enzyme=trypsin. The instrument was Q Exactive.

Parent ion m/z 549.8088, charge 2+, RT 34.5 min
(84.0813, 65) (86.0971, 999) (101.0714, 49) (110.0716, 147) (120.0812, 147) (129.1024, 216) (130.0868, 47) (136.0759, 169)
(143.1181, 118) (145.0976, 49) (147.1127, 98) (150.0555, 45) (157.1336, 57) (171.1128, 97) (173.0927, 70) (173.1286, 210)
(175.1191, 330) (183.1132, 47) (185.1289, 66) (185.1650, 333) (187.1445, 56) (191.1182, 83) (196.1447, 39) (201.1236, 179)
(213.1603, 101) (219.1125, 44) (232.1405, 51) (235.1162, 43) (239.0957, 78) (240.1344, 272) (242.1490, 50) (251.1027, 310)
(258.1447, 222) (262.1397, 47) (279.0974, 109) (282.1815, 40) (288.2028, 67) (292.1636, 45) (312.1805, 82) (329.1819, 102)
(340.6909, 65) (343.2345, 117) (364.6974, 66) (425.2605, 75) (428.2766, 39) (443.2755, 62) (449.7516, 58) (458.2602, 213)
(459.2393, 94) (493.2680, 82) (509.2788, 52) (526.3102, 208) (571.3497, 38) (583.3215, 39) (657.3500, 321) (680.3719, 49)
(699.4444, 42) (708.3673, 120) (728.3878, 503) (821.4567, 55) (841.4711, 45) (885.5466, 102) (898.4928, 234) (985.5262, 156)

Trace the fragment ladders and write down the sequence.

The precursor ion at m/z 549.8088 carries charge 2+, so its neutral mass is 1097.603 Da.

From a start of water plus a proton (19.018), the y ions read from the C-terminal end:
y1 175.1191: +156.1013 = R
y2 312.1805: +137.0614 = H
y3 425.2605: +113.0800 = L/I
y4 526.3102: +101.0497 = T
y5 657.3500: +131.0398 = M
y6 728.3878: +71.0378 = A
y7 841.4711: +113.0833 = L/I
y8 898.4928: +57.0217 = G
y9 985.5262: +87.0334 = S
The whole peptide (MH+) lies 113.08 above the last y ion, matching L/I

b series, N-terminal residue first, counted from a proton (1.007):
b2 201.1236: +200.1163 = a mass that would fit L/I + S, or T + V
b3 258.1447: +57.0211 = G

The spectrum is assigned to LSGLAMTLHR, calculated mass 1097.602 Da. These steps cannot tell L from I.

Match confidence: near certain, 99%
Fragment annotation:
* 175.12 = y1
* 312.18 = y2
* 425.26 = y3
* 526.31 = y4
* 657.35 = y5
* 329.18 = y5^2
* 728.39 = y6
* 364.70 = y6^2
* 841.47 = y7
* 898.49 = y8
* 449.75 = y8^2
* 985.53 = y9
* 493.27 = y9^2
* 201.12 = b2
* 258.14 = b3
* 509.28 = y4-17
* 183.11 = b2-18
* 240.13 = b3-18
* 173.13 = a2
* 143.12 = GL-28 internal
* 157.13 = LA-28 internal
* 171.11 = GL internal
* 185.13 = LA internal
* 242.15 = GLA internal
* 86.10 = imm. L/I
* 110.07 = imm. H